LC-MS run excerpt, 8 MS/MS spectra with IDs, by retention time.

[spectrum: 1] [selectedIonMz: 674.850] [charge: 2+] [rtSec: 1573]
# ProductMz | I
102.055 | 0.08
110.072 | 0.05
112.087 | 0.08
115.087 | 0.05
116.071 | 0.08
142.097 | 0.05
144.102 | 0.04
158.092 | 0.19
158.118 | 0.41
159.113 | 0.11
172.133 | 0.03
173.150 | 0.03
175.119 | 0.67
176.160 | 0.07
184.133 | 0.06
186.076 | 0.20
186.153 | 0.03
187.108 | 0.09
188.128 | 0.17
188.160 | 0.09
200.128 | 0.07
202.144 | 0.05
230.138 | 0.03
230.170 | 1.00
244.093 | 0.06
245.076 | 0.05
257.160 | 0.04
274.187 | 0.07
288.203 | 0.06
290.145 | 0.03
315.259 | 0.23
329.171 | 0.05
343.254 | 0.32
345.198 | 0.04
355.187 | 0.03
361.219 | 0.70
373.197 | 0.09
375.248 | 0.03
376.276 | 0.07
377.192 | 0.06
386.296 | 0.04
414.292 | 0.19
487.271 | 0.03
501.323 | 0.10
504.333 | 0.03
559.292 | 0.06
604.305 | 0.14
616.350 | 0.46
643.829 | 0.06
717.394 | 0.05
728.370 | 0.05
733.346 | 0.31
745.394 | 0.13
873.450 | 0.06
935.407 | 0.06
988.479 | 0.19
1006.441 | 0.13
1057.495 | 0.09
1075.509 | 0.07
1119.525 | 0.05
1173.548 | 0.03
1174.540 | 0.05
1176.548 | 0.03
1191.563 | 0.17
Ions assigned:
m/z 175.119: y1 +R
m/z 274.187: y2 +V
m/z 361.219: y3 +S
m/z 604.305: y5 +QD
m/z 733.346: y6 +E
m/z 935.407: y8 +SD
m/z 1006.441: y9 +A
m/z 343.254: b1 +[TMT6plex]-L
m/z 414.292: b2 +A
m/z 501.323: b3 +S
m/z 616.350: b4 +D
m/z 745.394: b5 +E
m/z 873.450: b6 +Q
m/z 988.479: b7 +D
m/z 1075.509: b8 +S
m/z 158.092: y1-NH3
m/z 257.160: y2-NH3
m/z 1057.495: b8-H2O
m/z 315.259: a1
m/z 386.296: a2
m/z 717.394: a5
m/z 159.113: internal-SV-CO
m/z 187.108: internal-SV
m/z 244.093: internal-QD
m/z 245.076: internal-DE
m/z 102.055: imm E
m/z 112.087: imm R-NH3
m/z 230.170: whole tag
Sequences that fit:
  [TMT6plex]-LASDEQDSVR (confident, 99%)
Neutral mass: 1347.685 Da

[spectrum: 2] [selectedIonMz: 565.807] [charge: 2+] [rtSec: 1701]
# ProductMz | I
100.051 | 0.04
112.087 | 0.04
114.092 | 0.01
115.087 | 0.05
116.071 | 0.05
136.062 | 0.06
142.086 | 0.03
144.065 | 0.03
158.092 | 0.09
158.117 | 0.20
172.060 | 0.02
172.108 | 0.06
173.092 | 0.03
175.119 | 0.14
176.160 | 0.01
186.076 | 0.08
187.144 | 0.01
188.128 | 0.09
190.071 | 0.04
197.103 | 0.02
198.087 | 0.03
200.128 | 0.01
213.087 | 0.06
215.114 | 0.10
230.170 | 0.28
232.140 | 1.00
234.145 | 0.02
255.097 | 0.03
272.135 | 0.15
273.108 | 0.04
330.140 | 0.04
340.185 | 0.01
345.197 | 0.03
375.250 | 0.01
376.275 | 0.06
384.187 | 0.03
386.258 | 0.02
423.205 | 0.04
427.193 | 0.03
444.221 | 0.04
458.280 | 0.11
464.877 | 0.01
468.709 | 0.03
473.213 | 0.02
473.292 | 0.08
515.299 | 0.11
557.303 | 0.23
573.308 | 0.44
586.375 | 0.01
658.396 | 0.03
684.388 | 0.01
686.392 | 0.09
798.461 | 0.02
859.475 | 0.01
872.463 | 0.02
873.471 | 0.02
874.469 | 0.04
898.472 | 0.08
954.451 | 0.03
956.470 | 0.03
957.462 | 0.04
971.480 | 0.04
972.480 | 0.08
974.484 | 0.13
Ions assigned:
m/z 175.119: y1 +R
m/z 232.140: y2 +G
m/z 444.221: y4 +PD
m/z 557.303: y5 +L
m/z 458.280: b1 +[TMT6plex]-K[Succinyl]
m/z 573.308: b2 +D
m/z 686.392: b3 +L
m/z 898.472: b5 +PD
m/z 158.092: y1-NH3
m/z 215.114: y2-NH3
m/z 330.140: y3-NH3
m/z 427.193: y4-NH3
m/z 658.396: a3
m/z 213.087: internal-PD
m/z 112.087: imm R-NH3
m/z 230.170: whole tag
Sequences that fit:
  [TMT6plex]-K[Succinyl]DLPDGR with an M+1 precursor (probable, 90%)
Organism: Mus musculus; Neutral mass: 1129.599 Da (M+1 peak)

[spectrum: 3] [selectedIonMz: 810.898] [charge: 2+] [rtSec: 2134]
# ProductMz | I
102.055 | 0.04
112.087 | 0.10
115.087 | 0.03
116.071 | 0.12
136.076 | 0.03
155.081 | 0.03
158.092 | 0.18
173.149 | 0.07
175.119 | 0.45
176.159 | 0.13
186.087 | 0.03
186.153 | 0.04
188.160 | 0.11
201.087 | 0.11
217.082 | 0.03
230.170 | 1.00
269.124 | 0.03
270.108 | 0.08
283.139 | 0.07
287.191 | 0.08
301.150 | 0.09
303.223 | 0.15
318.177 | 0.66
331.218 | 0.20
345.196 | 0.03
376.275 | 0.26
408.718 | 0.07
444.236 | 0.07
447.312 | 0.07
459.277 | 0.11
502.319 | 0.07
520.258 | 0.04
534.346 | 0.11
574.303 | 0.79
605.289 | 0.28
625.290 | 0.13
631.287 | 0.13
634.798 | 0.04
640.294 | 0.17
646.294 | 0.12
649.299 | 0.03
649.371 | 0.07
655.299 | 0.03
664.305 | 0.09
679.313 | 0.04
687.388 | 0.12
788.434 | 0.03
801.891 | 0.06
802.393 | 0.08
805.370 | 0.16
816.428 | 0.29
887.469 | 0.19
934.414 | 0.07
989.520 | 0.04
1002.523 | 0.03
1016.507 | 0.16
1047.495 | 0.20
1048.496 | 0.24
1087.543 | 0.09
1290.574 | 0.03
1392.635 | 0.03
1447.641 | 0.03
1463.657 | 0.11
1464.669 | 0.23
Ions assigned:
m/z 175.119: y1 +R
m/z 318.177: y2 +E[Methyl]
m/z 605.289: y5 +ASE
m/z 805.370: y7 +AE
m/z 934.414: y8 +E
m/z 1047.495: y9 +I
m/z 1290.574: y11 +QD
m/z 331.218: b1 +[TMT6plex]-T
m/z 459.277: b2 +Q
m/z 574.303: b3 +D
m/z 687.388: b4 +I
m/z 816.428: b5 +E
m/z 887.469: b6 +A
m/z 1016.507: b7 +E
m/z 1087.543: b8 +A
m/z 158.092: y1-NH3
m/z 301.150: y2-NH3
m/z 303.223: a1
m/z 788.434: a5
m/z 801.891: precursor-H2O^2+
m/z 802.393: precursor-NH3^2+
m/z 201.087: internal-EA
m/z 217.082: internal-SE
m/z 102.055: imm E
m/z 112.087: imm R-NH3
m/z 230.170: whole tag
m/z 1048.496: y9 M+1
Sequences that fit:
  [TMT6plex]-TQDIEAEASEE[Methyl]R (probable, 90%)
Organism: Mus musculus; Neutral mass: 1619.781 Da

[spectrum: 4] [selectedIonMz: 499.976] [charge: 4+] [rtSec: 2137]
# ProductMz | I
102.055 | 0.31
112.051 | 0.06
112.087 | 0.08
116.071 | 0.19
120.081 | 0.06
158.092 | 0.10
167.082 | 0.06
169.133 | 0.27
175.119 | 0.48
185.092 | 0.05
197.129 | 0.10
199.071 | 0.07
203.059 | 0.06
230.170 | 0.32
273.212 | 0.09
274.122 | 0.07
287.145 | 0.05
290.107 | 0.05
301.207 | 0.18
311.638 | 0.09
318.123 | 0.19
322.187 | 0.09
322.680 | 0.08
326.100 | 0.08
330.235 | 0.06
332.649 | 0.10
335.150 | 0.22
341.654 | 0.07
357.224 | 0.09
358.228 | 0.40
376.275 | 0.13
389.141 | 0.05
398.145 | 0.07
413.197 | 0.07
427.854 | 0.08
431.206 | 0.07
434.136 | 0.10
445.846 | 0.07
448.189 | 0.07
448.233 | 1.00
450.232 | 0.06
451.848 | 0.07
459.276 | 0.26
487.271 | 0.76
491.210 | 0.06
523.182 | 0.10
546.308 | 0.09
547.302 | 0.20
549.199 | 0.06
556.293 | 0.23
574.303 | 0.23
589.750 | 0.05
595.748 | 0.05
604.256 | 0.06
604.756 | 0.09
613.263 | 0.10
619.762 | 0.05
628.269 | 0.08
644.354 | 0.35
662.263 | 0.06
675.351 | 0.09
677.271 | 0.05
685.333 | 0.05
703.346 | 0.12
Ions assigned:
m/z 175.119: y1 +R
m/z 335.150: y2 +C[Carbamidomethyl]
m/z 448.233: y3 +L
m/z 547.302: y4 +V
m/z 644.354: y5 +P
m/z 322.680: y5^2+
m/z 491.210: y8^2+ +PSD[Cation:Ca]
m/z 301.207: b1 +[TMT6plex]-A
m/z 358.228: b2 +G
m/z 487.271: b3 +E
m/z 574.303: b4 +S
m/z 703.346: b5 +E
m/z 158.092: y1-NH3
m/z 318.123: y2-NH3
m/z 431.206: y3-NH3
m/z 556.293: b4-H2O
m/z 685.333: b5-H2O
m/z 273.212: a1
m/z 330.235: a2
m/z 459.276: a3
m/z 546.308: a4
m/z 675.351: a5
m/z 167.082: internal-PS-H2O
m/z 169.133: internal-PV-CO
m/z 185.092: internal-PS
m/z 197.129: internal-PV
m/z 274.122: internal-LC[Carbamidomethyl]
m/z 102.055: imm E
m/z 112.087: imm R-NH3
m/z 230.170: whole tag
Sequences that fit:
  [TMT6plex]-AGESEPSEPSDPVLC[Carbamidomethyl]R, carrying a calcium ion in place of two protons (+37.947 Da) at an undetermined site (probable, 90%)
Organism: Mus musculus; Neutral mass: 1995.875 Da

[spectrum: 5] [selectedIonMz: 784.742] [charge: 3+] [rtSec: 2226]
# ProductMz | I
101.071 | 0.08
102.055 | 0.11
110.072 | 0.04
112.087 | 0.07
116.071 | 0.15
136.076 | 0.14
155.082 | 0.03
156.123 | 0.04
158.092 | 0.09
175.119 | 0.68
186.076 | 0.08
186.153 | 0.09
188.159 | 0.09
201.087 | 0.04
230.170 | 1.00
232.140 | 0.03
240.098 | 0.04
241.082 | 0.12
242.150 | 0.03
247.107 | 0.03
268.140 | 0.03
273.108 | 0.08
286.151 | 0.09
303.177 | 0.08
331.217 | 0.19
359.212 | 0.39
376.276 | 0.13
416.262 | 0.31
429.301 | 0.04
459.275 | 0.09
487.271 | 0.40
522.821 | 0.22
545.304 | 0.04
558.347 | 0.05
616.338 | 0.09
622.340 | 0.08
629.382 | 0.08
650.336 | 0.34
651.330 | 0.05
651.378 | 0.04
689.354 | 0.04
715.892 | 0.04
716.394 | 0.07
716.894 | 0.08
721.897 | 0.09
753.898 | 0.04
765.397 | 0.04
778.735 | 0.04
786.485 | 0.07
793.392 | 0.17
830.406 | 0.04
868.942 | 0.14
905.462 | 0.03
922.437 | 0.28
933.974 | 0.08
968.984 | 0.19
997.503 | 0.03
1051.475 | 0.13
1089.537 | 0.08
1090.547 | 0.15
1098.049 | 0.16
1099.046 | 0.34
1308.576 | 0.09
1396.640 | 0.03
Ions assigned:
m/z 175.119: y1 +R
m/z 303.177: y2 +Q
m/z 416.262: y3 +L
m/z 545.304: y4 +E
m/z 616.338: y5 +A
m/z 522.821: y7^2+ +AK[TMT6plex]
m/z 651.378: y9^2+ +QE
m/z 715.892: y10^2+ +E
m/z 997.503: y14^2+
m/z 359.212: b1 +[TMT6plex]-E
m/z 487.271: b2 +Q
m/z 650.336: b3 +Y
m/z 793.392: b4 +E[Methyl]
m/z 922.437: b5 +E
m/z 1051.475: b6 +E
m/z 1308.576: b8 +QE
m/z 868.942: b10^2+ +AK[TMT6plex]
m/z 968.984: b12^2+ +AE
m/z 158.092: y1-NH3
m/z 286.151: y2-NH3
m/z 331.217: a1
m/z 459.275: a2
m/z 622.340: a3
m/z 765.397: a4
m/z 778.735: precursor-H2O^3+
m/z 201.087: internal-EA
m/z 242.150: internal-LQ
m/z 273.108: internal-E[Methyl]E
m/z 429.301: internal-AK[TMT6plex]
m/z 558.347: internal-EAK[TMT6plex]
m/z 629.382: internal-EAK[TMT6plex]A
m/z 101.071: imm Q
m/z 102.055: imm E
m/z 112.087: imm R-NH3
m/z 136.076: imm Y
m/z 230.170: whole tag
m/z 716.394: y10^2+ M+1
m/z 716.894: y10^2+ M+2
Sequences that fit:
  [TMT6plex]-EQYE[Methyl]EEQEAK[TMT6plex]AELQR (probable, 90%)
Neutral mass: 2351.204 Da

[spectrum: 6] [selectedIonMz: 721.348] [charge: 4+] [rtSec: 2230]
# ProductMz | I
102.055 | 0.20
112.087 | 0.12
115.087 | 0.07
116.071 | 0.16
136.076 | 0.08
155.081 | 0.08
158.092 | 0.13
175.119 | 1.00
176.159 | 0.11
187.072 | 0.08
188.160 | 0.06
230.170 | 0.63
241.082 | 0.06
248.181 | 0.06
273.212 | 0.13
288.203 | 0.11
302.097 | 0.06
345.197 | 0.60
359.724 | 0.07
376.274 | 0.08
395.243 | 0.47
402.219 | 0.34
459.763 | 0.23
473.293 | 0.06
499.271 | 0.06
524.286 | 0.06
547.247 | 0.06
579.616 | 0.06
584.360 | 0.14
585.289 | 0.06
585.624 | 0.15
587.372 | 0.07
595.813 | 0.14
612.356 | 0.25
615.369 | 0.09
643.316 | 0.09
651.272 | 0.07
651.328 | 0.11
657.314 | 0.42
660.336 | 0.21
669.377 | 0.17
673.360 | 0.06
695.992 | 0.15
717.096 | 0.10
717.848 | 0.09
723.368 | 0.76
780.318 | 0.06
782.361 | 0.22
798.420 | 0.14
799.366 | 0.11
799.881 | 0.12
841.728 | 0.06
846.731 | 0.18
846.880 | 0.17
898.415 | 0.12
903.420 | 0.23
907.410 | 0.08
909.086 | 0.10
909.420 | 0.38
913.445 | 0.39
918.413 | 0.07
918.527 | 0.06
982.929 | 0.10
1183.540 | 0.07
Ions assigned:
m/z 175.119: y1 +R
m/z 359.724: y4^2+ +AK[TMT6plex]D
m/z 395.243: y5^2+ +A
m/z 918.527: y6 +E
m/z 459.763: y6^2+
m/z 524.286: y7^2+ +E
m/z 595.813: y8^2+ +E[Methyl]
m/z 660.336: y9^2+ +E
m/z 717.848: y10^2+ +D
m/z 585.289: y12^3+ +RY
m/z 657.314: y14^3+ +SE
m/z 846.731: y20^3+
m/z 345.197: b1 +[TMT6plex]-D
m/z 402.219: b2 +G
m/z 499.271: b3 +P
m/z 612.356: b4 +L
m/z 669.377: b5 +G
m/z 798.420: b6 +E
m/z 913.445: b7 +D
m/z 643.316: b10^2+ +SER
m/z 782.361: b12^2+ +YD
m/z 846.880: b13^2+ +E
m/z 918.413: b14^2+ +E[Methyl]
m/z 982.929: b15^2+ +E
m/z 903.420: b20^3+
m/z 158.092: y1-NH3
m/z 651.328: y9-H2O^2+
m/z 1183.540: y18-H2O^2+
m/z 584.360: a4
m/z 717.096: precursor-NH3^4+
m/z 155.081: internal-GP
m/z 187.072: internal-GE
m/z 302.097: internal-GED
m/z 473.293: internal-K[TMT6plex]D
m/z 615.369: internal-AAK[TMT6plex]D
m/z 102.055: imm E
m/z 112.087: imm R-NH3
m/z 136.076: imm Y
m/z 230.170: whole tag
Sequences that fit:
  [TMT6plex]-DGPLGEDSERYDEE[Methyl]EEAAK[TMT6plex]DR (probable, 85%)
Organism: Mus musculus; Neutral mass: 2881.363 Da

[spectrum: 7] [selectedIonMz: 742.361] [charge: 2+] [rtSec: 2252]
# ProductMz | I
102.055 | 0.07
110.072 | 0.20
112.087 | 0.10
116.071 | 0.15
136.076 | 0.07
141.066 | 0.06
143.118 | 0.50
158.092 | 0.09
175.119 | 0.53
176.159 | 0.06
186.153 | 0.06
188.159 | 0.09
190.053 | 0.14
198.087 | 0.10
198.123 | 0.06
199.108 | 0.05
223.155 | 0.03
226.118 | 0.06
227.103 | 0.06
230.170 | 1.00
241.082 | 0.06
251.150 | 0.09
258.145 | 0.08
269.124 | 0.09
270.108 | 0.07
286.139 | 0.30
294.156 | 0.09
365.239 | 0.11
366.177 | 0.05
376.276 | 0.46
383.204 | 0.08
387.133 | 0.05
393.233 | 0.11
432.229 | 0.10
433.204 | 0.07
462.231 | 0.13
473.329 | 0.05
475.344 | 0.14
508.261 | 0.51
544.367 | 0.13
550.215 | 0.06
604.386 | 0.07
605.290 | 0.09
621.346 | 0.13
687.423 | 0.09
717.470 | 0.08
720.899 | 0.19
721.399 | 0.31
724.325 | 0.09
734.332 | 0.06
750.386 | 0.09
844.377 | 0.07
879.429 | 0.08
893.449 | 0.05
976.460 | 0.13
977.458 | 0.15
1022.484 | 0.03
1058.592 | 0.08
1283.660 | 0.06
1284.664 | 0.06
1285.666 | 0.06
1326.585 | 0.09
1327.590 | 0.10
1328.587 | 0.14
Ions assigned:
m/z 175.119: y1 +R
m/z 462.231: y4 +GTE
m/z 605.290: y5 +E[Methyl]
m/z 734.332: y6 +E
m/z 976.460: y8 +IE
m/z 393.233: b1 +[TMT6plex]-Y
m/z 508.261: b2 +D
m/z 621.346: b3 +I
m/z 750.386: b4 +E
m/z 879.429: b5 +E
m/z 1022.484: b6 +E[Methyl]
m/z 158.092: y1-NH3
m/z 365.239: a1
m/z 102.055: imm E
m/z 112.087: imm R-NH3
m/z 136.076: imm Y
m/z 230.170: whole tag
m/z 977.458: y8 M+1
Sequences that fit:
  [TMT6plex]-YDIEEE[Methyl]GTER (probable, 85%)
Organism: Mus musculus; Neutral mass: 1482.707 Da

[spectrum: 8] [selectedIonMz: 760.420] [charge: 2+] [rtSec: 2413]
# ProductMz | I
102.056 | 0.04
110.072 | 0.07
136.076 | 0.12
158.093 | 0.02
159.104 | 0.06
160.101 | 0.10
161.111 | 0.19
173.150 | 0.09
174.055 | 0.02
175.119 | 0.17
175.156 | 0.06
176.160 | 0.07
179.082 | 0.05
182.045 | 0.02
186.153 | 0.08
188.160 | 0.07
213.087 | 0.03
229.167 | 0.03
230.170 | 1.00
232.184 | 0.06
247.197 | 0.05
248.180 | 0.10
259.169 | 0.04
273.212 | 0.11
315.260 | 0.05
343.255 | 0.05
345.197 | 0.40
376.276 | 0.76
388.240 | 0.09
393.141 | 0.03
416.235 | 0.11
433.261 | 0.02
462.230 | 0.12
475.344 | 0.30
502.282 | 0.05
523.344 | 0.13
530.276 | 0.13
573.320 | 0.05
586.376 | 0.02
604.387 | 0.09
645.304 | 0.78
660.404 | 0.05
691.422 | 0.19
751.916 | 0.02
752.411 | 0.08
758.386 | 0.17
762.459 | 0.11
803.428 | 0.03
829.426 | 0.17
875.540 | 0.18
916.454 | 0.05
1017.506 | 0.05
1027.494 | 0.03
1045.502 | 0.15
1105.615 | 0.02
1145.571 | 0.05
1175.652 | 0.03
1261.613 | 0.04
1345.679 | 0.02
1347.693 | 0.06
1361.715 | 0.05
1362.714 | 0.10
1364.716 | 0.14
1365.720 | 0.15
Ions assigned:
m/z 376.276: y1 +K[TMT6plex]
m/z 475.344: y2 +V
m/z 604.387: y3 +E
m/z 691.422: y4 +S
m/z 762.459: y5 +A
m/z 875.540: y6 +L
m/z 1175.652: y9 +ANN[Deamidated]
m/z 345.197: b1 +[TMT6plex]-D
m/z 416.235: b2 +A
m/z 530.276: b3 +N
m/z 645.304: b4 +N[Deamidated]
m/z 758.386: b5 +L
m/z 829.426: b6 +A
m/z 916.454: b7 +S
m/z 1045.502: b8 +E
m/z 586.376: y3-H2O
m/z 1027.494: b8-H2O
m/z 388.240: a2
m/z 502.282: a3
m/z 1017.506: a8
m/z 751.916: precursor-NH3^2+
m/z 102.056: imm E
m/z 230.170: whole tag
Sequences that fit:
  [TMT6plex]-DANN[Deamidated]LASEVK[TMT6plex] (confident, 99%)
Neutral mass: 1518.825 Da

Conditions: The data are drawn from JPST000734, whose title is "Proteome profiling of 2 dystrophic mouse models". The sample was prepared from Mus musculus. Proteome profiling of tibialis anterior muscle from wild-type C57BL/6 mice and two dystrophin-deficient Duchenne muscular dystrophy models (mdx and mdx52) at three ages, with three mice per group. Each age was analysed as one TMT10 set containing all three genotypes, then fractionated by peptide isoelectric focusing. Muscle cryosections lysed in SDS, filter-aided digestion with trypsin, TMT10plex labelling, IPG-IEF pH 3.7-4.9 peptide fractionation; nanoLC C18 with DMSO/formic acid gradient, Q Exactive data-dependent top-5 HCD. Conditions of this sample: strain: C57BL/6 background; material: tibialis anterior muscle; health: mixed: healthy and Duchenne muscular dystrophy models; time: 16 weeks of age; multiplexed genotypes: wild type, mdx, mdx52 (3 mice each); fraction: IEF fraction 15. Cleavage enzyme: trypsin. Acquired on Q Exactive with HCD.